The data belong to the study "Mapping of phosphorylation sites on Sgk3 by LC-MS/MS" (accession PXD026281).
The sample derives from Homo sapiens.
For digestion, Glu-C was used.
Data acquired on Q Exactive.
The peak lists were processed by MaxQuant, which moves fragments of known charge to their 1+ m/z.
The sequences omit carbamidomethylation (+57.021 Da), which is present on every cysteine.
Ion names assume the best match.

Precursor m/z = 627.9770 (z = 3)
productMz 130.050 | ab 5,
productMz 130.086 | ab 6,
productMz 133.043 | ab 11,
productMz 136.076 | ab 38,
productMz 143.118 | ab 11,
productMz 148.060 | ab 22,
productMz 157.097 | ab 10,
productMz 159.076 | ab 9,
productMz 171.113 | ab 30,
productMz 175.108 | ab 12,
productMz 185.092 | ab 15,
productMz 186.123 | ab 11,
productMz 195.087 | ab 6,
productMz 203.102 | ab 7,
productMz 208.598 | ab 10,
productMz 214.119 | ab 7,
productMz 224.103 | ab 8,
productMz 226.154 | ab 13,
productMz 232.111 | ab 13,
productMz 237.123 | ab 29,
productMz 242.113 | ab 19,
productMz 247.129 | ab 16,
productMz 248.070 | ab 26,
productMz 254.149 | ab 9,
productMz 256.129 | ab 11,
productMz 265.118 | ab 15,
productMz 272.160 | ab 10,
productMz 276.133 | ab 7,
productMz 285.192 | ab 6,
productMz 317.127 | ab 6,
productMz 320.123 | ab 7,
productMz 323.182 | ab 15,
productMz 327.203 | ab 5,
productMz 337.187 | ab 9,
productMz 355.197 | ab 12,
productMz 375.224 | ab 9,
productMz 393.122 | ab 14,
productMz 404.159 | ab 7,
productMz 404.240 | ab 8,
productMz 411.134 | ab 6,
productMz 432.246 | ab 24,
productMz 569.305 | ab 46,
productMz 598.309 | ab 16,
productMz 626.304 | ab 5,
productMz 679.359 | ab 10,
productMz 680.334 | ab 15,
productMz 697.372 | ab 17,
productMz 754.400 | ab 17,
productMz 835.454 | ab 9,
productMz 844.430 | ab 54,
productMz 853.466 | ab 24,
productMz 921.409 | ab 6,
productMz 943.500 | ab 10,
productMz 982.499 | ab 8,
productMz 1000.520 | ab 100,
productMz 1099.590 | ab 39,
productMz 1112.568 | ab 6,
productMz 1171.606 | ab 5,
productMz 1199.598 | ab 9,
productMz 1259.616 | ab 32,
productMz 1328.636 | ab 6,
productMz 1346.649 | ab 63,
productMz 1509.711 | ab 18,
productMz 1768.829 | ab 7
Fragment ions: y1-H2O 130.050; immonium C(cam) 133.043; immonium Y 136.076; a2 143.118; y1 148.060; int VG 157.097; int GT 159.076; b2 171.113; int TT-CO 175.108; int TT-H2O 185.092; int GK 186.123; int HG 195.087; int TT 203.102; int TY-CO 237.123; y2 247.129; int SC 248.070; b3-H2O 254.149; int TY 265.118; b3 272.160; int FQ 276.133; int GKV 285.192; int CVG 317.127; int HGK 323.182; b4-H2O 355.197; y3 375.224; int YSC-H2O 393.122; int SCVG 404.159; int YSC 411.134; y4 432.246; y5 569.305; y6-NH3 680.334; y7 844.430; b9-H2O 921.409; y8 943.500; y9 1000.520; y10 1099.590; y11 1259.616; y12-H2O 1328.636; y12 1346.649; y13 1509.711; y16 1768.829
Top candidate: LGTTYSCVGVFQHGKVE (0.99)
Chemical formula: C83H128N22O26S
Precursor mass error: +0.0 ppm
Order not fixed by the main ion series: F11-Q12